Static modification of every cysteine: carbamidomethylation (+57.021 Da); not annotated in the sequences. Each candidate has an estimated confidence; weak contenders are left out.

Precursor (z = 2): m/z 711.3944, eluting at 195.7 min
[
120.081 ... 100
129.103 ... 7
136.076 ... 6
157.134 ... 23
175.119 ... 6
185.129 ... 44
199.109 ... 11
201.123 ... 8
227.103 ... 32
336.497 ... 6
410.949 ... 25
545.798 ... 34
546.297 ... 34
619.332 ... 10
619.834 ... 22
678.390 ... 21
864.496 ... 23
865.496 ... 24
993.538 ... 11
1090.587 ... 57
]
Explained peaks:
| m/z | ion |
|---|---|
| 120.081 | Imm-F |
| 1090.587 | y9 |
| 185.129 | b2 |
| 546.297 | y9++ isotope |
| 545.798 | y9++ |
| 227.103 | int. PE |
| 865.496 | y7 isotope |
| 157.134 | a2 |
| 864.496 | y7 |
| 678.390 | y5 |
| 993.538 | y8 |
| 199.109 | int. PE-CO |
| 619.332 | y10++ |
| 175.119 | y1 |
| 136.076 | Imm-Y |
Call: LAFPESVVQYLR (confidence 99%)
Mods: none
Calculated mass: 1420.7715 Da
Bond coverage: 6 of 11
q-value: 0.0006
Measured neutral mass: 1420.774 Da

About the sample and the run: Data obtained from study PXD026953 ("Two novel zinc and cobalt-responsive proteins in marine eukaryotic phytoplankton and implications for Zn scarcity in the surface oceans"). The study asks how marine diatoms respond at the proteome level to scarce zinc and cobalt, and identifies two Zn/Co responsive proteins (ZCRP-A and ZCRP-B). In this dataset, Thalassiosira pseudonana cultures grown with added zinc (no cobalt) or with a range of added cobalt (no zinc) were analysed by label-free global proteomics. Recorded for this sample: organism: Thalassiosira pseudonana; strain: CCMP1335; material: whole cells; treatment: zinc added (no cobalt); time: log phase; medium: EDTA-buffered trace metal seawater medium. Digested with trypsin. Instrument: Q Exactive.